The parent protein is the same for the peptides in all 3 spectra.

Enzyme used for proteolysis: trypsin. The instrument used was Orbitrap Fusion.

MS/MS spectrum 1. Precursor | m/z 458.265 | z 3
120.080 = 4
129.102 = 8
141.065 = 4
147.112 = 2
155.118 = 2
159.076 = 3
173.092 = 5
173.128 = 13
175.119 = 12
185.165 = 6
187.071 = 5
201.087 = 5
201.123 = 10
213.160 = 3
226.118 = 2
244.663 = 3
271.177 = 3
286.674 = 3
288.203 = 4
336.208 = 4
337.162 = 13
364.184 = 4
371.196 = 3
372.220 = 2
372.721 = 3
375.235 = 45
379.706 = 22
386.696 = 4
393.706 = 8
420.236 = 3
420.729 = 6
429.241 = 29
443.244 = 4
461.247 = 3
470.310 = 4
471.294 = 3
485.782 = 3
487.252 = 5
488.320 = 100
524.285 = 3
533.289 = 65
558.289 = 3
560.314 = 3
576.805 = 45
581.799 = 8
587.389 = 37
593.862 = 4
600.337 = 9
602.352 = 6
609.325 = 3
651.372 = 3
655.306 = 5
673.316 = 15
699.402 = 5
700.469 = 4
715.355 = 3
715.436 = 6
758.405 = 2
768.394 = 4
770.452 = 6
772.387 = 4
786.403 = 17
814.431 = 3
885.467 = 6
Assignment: ADKKDDIVLSIR (99%)
Peak assignments: 175.119 = y1 | 288.203 = y2 | 375.235 = y3 | 488.320 = y4 | 244.663 = y4++ | 587.389 = y5 | 700.469 = y6 | 593.862 = y10++ | 651.372 = y11++ | 187.071 = b2 | 558.289 = b5 | 673.316 = b6 | 337.162 = b6++ | 786.403 = b7 | 393.706 = b7++ | 885.467 = b8 | 443.244 = b8++ | 271.177 = y2-NH3 | 470.310 = y4-H2O | 471.294 = y4-NH3 | 655.306 = b6-H2O | 768.394 = b7-H2O | 159.076 = a2 | 758.405 = a7 | 173.128 = internal LS-CO | 185.165 = internal IV-CO | 201.123 = internal LS | 213.160 = internal IV | 487.252 = internal DKKD

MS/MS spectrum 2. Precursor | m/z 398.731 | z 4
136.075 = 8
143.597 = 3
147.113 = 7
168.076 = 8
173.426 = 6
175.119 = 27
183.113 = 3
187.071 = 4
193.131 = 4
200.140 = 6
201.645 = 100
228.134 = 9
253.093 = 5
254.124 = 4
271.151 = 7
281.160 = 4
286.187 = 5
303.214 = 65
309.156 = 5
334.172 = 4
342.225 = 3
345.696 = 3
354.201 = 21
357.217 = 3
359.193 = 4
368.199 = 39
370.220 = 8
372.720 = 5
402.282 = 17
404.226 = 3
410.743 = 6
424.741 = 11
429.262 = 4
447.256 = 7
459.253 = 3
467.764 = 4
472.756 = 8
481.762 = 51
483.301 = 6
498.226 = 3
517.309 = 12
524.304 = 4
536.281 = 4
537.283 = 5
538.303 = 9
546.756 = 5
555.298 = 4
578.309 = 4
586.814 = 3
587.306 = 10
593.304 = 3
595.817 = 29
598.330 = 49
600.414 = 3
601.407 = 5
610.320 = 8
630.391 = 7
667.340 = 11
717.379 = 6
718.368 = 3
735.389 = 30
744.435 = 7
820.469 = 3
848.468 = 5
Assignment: NRVLDHINLDVKR (99%)
Peak assignments: 175.119 = y1 | 303.214 = y2 | 402.282 = y3 | 201.645 = y3++ | 517.309 = y4 | 630.391 = y5 | 744.435 = y6 | 372.720 = y6++ | 429.262 = y7++ | 271.151 = b2 | 370.220 = b3 | 483.301 = b4 | 598.330 = b5 | 735.389 = b6 | 368.199 = b6++ | 848.468 = b7 | 424.741 = b7++ | 481.762 = b8++ | 538.303 = b9++ | 595.817 = b10++ | 286.187 = y2-NH3 | 143.597 = y2-NH3++ | 193.131 = y3-NH3++ | 254.124 = b2-NH3 | 717.379 = b6-H2O | 718.368 = b6-NH3 | 359.193 = b6-H2O++ | 472.756 = b8-H2O++ | 586.814 = b10-H2O++ | 587.306 = b10-NH3++ | 342.225 = a3 | 200.140 = internal IN-CO | 228.134 = internal IN | 253.093 = internal DH

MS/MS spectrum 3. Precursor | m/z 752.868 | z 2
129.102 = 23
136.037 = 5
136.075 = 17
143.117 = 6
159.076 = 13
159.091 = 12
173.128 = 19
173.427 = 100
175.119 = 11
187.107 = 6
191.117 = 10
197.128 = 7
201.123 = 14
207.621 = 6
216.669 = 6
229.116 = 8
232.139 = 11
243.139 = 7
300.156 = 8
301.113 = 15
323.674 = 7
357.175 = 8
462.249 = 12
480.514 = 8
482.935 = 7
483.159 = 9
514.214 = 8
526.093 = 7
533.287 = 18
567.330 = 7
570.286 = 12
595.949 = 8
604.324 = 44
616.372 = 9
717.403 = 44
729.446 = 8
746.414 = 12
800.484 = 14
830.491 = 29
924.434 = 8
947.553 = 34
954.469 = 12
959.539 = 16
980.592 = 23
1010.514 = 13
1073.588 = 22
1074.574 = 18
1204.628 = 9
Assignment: DANMNELIAAMVGR (99%)
Peak assignments: 175.119 = y1 | 232.139 = y2 | 462.249 = y4 | 533.287 = y5 | 604.324 = y6 | 717.403 = y7 | 830.491 = y8 | 959.539 = y9 | 1073.588 = y10 | 1204.628 = y11 | 301.113 = b3 | 159.076 = a2 | 357.175 = internal NEL

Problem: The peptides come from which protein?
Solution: Ribose/galactose/methyl galactoside import ATP-binding protein (WMQ36_28050, A0ABV1DI07, Enterocloster hominis).

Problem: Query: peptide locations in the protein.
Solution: ADKKDDIVLSIR (2-13), NRVLDHINLDVKR (22-34), DANMNELIAAMVGR (232-245).

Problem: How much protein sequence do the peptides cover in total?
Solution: Residues covered: 39; residues in the protein: 502; coverage: 8%.